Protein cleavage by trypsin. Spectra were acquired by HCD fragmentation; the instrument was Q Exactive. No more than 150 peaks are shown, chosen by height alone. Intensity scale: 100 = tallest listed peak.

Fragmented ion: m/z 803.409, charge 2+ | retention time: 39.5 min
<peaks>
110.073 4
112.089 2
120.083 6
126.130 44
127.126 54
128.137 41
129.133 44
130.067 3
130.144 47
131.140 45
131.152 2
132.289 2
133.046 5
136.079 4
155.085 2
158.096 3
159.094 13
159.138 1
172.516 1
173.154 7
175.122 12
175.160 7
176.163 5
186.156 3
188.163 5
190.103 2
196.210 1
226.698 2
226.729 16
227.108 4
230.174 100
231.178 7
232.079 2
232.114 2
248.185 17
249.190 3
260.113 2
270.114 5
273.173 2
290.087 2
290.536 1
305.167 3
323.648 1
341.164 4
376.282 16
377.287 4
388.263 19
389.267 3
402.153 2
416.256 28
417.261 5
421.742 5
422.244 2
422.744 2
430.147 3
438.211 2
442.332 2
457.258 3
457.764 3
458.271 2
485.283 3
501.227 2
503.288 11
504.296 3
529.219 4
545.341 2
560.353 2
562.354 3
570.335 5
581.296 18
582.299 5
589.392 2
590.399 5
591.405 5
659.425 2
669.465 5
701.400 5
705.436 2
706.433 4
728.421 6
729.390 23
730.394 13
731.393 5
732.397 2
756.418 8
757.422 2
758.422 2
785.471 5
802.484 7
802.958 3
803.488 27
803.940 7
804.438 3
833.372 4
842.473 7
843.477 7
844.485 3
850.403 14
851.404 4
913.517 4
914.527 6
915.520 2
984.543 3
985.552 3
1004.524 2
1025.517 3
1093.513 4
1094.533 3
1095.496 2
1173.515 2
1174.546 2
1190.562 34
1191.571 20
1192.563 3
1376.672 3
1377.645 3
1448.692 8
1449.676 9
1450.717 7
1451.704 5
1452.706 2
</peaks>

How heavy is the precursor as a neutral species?
Mass (neutral) 1604.803 Da, computed as (m/z − 1.00728) × 2.

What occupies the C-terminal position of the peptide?
Residue: arginine (R).

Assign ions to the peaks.
112.089 immonium R-NH3 | 120.083 immonium F | 126.130 reporter | 127.126 reporter | 128.137 reporter | 129.133 reporter | 130.144 reporter | 131.140 reporter | 131.152 reporter | 133.046 immonium C(cam) | 158.096 y1-NH3+ | 159.094 immonium W | 175.122 y1+ | 230.174 whole tag | 231.178 whole tag iso1 | 270.114 internal-PGD | 305.167 y2-NH3+ | 341.164 internal-PGW | 388.263 a1+ | 389.267 a1+ iso1 | 416.256 b1+ | 417.261 b1+ iso1 | 430.147 internal-PGDC(cam) | 529.219 internal-PGDC(cam)V | 570.335 b3+ | 581.296 y4+ | 582.299 y4+ iso1 | 728.421 a4+ | 756.418 b4+ | 757.422 b4+ iso1 | 758.422 b4+ iso2 | 833.372 y7-NH3+ | 850.403 y7+ | 851.404 y7+ iso1 | 1025.517 b7+ | 1093.513 y9+ | 1094.533 y9+ iso1 | 1190.562 y10+ | 1191.571 y10+ iso1 | 1192.563 y10+ iso2

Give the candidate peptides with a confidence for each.
(tmt)-WPGWPGDC(cam)VFR, probability 99%

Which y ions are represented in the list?
y1, y4, y7, y9 and y10.

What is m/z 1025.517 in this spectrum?
The ion at m/z 1025.517 is b7+, corresponding to the first 7 residues (WPGWPGD), charge 1+.

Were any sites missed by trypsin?
Zero.